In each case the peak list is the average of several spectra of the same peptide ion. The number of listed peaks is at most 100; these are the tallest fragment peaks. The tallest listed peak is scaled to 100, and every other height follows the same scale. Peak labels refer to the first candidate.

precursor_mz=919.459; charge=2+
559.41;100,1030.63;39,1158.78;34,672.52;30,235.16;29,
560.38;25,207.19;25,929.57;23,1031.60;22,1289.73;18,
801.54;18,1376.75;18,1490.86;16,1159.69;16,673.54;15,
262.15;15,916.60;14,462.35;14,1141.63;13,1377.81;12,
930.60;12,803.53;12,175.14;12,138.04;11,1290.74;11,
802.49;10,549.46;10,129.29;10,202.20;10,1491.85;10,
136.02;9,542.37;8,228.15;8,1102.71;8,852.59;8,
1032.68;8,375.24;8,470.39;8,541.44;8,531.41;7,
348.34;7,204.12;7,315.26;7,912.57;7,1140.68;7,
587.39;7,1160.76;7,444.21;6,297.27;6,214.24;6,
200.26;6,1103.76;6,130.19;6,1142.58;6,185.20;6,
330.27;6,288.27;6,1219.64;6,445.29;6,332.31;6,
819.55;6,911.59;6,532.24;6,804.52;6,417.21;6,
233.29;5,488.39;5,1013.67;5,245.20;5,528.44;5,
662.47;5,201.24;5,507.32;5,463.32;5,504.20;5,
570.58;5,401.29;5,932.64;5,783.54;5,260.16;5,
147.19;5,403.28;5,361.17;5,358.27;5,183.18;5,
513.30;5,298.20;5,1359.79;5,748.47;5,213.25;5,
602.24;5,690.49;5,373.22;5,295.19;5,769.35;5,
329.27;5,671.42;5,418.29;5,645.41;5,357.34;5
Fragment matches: 175.14 [y1]; 262.15 [y2]; 375.24 [y3]; 559.41 [y5]; 672.52 [y6]; 801.54 [y7]; 929.57 [y8]; 1030.63 [y9]; 1158.78 [y10]; 1289.73 [y11]; 645.41 [y11++]; 1490.86 [y13]; 235.16 [b2]; 348.34 [b3]; 549.46 [b5]; 245.20 [y2-NH3]; 357.34 [y3-H2O]; 358.27 [y3-NH3]; 541.44 [y5-H2O]; 542.37 [y5-NH3]; 783.54 [y7-H2O]; 911.59 [y8-H2O]; 912.57 [y8-NH3]; 1013.67 [y9-NH3]; 1140.68 [y10-H2O]; 1141.63 [y10-NH3]; 330.27 [b3-H2O]; 531.41 [b5-H2O]; 662.47 [b6-H2O]; 207.19 [a2]; 462.35 [y4 or b4]; 1376.75 [y12 or b12]; 560.38 [y5 M+1]; 673.54 [y6 M+1]; 930.60 [y8 M+1]; 1031.60 [y9 M+1]; 1142.58 [y10-NH3 M+1]; 1159.69 [y10 M+1]; 1290.74 [y11 M+1]; 1491.85 [y13 M+1]
Rank 1: SFINSMQTQELPSLSR
Confidence: 99%
Other contenders: none in contention
Mods: none; Share of listed intensity explained: 62%

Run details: Sample species: Zea mays. Fragmentation was carried out by HCD. Fragments were measured at unit resolution, so match them within 0.5 m/z.